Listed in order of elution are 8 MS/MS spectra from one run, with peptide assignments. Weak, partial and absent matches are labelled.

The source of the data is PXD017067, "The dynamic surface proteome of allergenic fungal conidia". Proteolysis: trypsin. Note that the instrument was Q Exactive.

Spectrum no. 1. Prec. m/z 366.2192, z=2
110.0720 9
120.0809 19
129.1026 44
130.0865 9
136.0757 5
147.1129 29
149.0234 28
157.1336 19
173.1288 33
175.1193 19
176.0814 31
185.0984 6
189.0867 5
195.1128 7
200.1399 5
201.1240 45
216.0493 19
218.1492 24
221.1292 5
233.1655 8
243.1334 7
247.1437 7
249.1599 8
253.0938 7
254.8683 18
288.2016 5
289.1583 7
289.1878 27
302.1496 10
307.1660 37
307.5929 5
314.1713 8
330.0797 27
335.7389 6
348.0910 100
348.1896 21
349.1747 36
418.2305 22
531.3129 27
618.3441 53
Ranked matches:
- LSIEAAK, 99%
Precursor error: +1.8 ppm
Matched intensity: 40%
Cleavages seen: 6 of 6
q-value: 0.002
Observed mass: 730.424 Da
Residues whose order the peaks leave open: none
Peak labels: 147.1129 is y1, 218.1492 is y2, 289.1878 is y3, 418.2305 is y4, 531.3129 is y5, 618.3441 is y6, 201.1240 is b2, 129.1026 is y1-H2O, 130.0865 is y1-NH3, 200.1399 is y2-H2O, 173.1288 is a2, 314.1713 is internal IEA

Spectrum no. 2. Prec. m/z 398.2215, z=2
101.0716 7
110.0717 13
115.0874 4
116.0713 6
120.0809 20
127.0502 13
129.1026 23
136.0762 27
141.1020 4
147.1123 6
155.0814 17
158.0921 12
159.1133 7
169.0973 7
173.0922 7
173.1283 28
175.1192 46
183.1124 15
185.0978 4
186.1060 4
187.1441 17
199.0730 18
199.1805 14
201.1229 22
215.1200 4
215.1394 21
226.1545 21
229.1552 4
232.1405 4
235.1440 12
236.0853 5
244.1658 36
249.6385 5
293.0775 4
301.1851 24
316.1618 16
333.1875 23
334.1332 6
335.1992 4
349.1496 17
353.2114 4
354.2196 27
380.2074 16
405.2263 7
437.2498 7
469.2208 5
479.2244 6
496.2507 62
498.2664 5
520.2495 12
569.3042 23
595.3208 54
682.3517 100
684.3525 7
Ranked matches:
- ISVYTGR, 99%
Precursor error: -0.3 ppm
Matched intensity: 47%
Cleavages seen: 6 of 6
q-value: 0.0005
Observed mass: 794.428 Da
Residues whose order the peaks leave open: none
Peak labels: 175.1192 is y1, 232.1405 is y2, 333.1875 is y3, 496.2507 is y4, 595.3208 is y5, 682.3517 is y6, 201.1229 is b2, 158.0921 is y1-NH3, 316.1618 is y3-NH3, 479.2244 is y4-NH3, 183.1124 is b2-H2O, 173.1283 is a2, 136.0762 is imm Y

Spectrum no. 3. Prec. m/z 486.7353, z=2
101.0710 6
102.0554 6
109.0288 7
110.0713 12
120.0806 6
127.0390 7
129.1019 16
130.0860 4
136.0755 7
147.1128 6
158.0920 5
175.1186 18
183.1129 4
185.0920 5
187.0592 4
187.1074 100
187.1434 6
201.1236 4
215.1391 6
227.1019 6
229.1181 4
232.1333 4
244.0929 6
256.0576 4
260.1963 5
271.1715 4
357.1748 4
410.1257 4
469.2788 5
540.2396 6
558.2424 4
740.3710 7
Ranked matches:
- LDQGGSIDPA, 70%
Observed mass: 971.456 Da
Peak labels: 187.1074 is y2, 229.1181 is b2, 357.1748 is b3, 558.2424 is b6, 540.2396 is b6-H2O, 201.1236 is a2, 244.0929 is internal DQ, 101.0710 is imm Q

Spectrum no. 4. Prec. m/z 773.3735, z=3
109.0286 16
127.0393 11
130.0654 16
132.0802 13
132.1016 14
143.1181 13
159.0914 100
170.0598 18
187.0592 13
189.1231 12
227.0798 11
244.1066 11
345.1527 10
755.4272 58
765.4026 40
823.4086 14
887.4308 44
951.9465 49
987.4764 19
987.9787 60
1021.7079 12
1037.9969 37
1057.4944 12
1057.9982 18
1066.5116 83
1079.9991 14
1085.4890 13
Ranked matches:
- WGTAEEDRPPSLSTRGGASSSGL, 90%
Precursor error: +2.2 ppm
Matched intensity: 63%
Cleavages seen: 8 of 22
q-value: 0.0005
Observed mass: 2317.099 Da
Termini: one end was not made by the enzyme
Residues whose order the peaks leave open: E6-D7, R8-S21
Peak labels: 132.1016 is y1, 189.1231 is y2, 765.4026 is y16^2, 887.4308 is y18^2, 951.9465 is y19^2, 987.4764 is y20^2, 1037.9969 is y21^2, 1066.5116 is y22^2, 244.1066 is b2, 345.1527 is b3, 1057.4944 is y22-H2O^2, 1057.9982 is y22-NH3^2, 1085.4890 is b22-NH3^2, 159.0914 is imm W

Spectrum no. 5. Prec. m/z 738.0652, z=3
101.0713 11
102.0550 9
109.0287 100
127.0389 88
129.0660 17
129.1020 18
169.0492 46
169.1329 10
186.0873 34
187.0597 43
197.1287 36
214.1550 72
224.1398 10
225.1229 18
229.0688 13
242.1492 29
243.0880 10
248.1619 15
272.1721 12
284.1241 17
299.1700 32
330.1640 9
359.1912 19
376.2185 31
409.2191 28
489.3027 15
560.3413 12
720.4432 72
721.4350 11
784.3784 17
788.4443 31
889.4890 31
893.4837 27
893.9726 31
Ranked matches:
- QIGQPGEKGSVEITDLAIQTK, 90%
Precursor error: -0.4 ppm
Matched intensity: 44%
Cleavages seen: 9 of 20
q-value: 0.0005
Observed mass: 2211.174 Da
Termini: one end was not made by the enzyme
Residues whose order the peaks leave open: Q1-I2, P5-I13, D15-L16, T20-K21
Peak labels: 248.1619 is y2, 376.2185 is y3, 489.3027 is y4, 560.3413 is y5, 788.4443 is y7, 889.4890 is y8, 893.4837 is y17^2, 242.1492 is b2, 299.1700 is b3, 129.1020 is y1-H2O, 359.1912 is y3-NH3, 224.1398 is b2-H2O, 225.1229 is b2-NH3, 409.2191 is b4-H2O, 101.0713 is a1, 214.1550 is a2, 284.1241 is internal PGE, 330.1640 is internal ITD, 102.0550 is imm E

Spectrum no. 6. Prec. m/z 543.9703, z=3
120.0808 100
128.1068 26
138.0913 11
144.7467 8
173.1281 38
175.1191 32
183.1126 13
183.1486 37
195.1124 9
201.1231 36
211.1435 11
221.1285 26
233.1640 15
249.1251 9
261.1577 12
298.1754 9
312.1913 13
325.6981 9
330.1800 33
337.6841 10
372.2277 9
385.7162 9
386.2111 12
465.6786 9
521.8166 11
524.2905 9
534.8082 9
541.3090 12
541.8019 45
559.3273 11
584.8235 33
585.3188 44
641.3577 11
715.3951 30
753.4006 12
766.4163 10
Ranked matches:
- VTFLSPITPN(deam)DLRR, 90%
Precursor error: +0.3 ppm
Matched intensity: 75%
Cleavages seen: 7 of 13
Observed mass: 1628.889 Da
Residues whose order the peaks leave open: V1-T2, F3-L4, P6-T8, D11-R13
Peak labels: 175.1191 is y1, 559.3273 is y4, 337.6841 is y5^2, 386.2111 is y6^2, 541.8019 is y9^2, 585.3188 is y10^2, 715.3951 is y12^2, 201.1231 is b2, 753.4006 is y6-H2O, 183.1126 is b2-H2O, 330.1800 is b3-H2O, 173.1281 is a2, 183.1486 is internal PI-CO, 211.1435 is internal PI, 221.1285 is internal TF-CO, 233.1640 is internal FL-CO, 249.1251 is internal TF, 261.1577 is internal FL, 298.1754 is internal LSP, 312.1913 is internal PIT, 120.0808 is imm F

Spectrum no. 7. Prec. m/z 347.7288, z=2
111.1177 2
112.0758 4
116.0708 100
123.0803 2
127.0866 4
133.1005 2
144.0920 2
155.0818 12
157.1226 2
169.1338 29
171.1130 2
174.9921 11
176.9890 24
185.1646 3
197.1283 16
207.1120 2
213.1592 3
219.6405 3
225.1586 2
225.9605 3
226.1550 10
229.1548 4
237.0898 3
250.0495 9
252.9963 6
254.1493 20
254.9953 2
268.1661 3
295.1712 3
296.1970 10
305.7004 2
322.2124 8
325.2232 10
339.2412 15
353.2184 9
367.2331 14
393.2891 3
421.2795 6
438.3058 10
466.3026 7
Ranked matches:
- LGPVVLP, 95%
Precursor error: +0.8 ppm
Matched intensity: 51%
Cleavages seen: 5 of 6
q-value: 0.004
Observed mass: 693.443 Da
Termini: one end was not made by the enzyme
Residues whose order the peaks leave open: L1-G2
Peak labels: 116.0708 is y1, 229.1548 is y2, 171.1130 is b2, 268.1661 is b3, 367.2331 is b4, 466.3026 is b5, 339.2412 is a4, 438.3058 is a5, 254.1493 is internal GPV, 296.1970 is internal PVV, 353.2184 is internal GPVV

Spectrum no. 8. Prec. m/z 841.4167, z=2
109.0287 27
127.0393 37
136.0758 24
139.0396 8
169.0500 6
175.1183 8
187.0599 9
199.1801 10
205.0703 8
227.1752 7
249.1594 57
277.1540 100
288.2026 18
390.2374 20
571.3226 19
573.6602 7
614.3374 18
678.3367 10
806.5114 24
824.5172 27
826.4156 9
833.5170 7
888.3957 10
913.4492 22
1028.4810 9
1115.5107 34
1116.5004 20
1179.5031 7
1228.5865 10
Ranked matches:
- YLLISDSPDGM(ox)IWR, 80%
Observed mass: 1680.819 Da
Peak labels: 175.1183 is y1, 678.3367 is y5, 1179.5031 is y10, 277.1540 is b2, 390.2374 is b3, 614.3374 is y5-CH4SO, 826.4156 is y7-CH4SO, 913.4492 is y8-CH4SO, 1028.4810 is y9-CH4SO, 1115.5107 is y10-CH4SO, 1228.5865 is y11-CH4SO, 249.1594 is a2, 136.0758 is imm Y